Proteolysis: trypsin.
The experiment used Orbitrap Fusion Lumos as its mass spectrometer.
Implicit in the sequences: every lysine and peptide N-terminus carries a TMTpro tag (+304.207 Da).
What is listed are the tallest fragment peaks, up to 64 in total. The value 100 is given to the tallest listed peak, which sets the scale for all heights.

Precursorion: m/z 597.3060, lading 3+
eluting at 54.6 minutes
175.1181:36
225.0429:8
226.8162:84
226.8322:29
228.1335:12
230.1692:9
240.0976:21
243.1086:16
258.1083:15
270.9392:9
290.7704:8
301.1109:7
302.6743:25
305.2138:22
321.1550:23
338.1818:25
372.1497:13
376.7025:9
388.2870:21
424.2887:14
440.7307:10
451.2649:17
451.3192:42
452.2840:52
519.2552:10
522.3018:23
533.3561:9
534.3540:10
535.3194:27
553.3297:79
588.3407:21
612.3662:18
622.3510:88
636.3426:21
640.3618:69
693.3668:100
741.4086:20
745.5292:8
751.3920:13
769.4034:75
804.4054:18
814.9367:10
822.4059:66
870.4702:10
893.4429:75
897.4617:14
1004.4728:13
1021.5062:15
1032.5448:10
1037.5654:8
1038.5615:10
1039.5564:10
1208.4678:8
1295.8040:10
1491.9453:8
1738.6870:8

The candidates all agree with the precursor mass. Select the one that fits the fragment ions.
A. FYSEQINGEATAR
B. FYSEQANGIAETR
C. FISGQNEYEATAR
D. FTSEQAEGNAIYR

Select D (FTSEQAEGNAIYR).

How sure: 0.99
Peak assignments: 175.12 [y1]; 240.10 [int(EQ-H2O)]; 243.11 [int(GNA)]; 258.11 [int(EQ)]; 301.11 [int(EGN)]; 305.21 [whole tag]; 321.16 [y2-NH3]; 338.18 [y2]; 372.15 [int(AEGN)]; 424.29 [a1]; 451.26 [y3]; 452.28 [b1]; 522.30 [y4]; 535.32 [b2-H2O]; 553.33 [b2]; 612.37 [a3]; 622.35 [b3-H2O]; 636.34 [y5]; 640.36 [b3]; 693.37 [y6]; 741.41 [a4]; 751.39 [b4-H2O]; 769.40 [b4]; 804.41 [y7-H2O]; 822.41 [y7]; 893.44 [y8]; 897.46 [b5]; 1004.47 [y9-NH3]; 1021.51 [y9]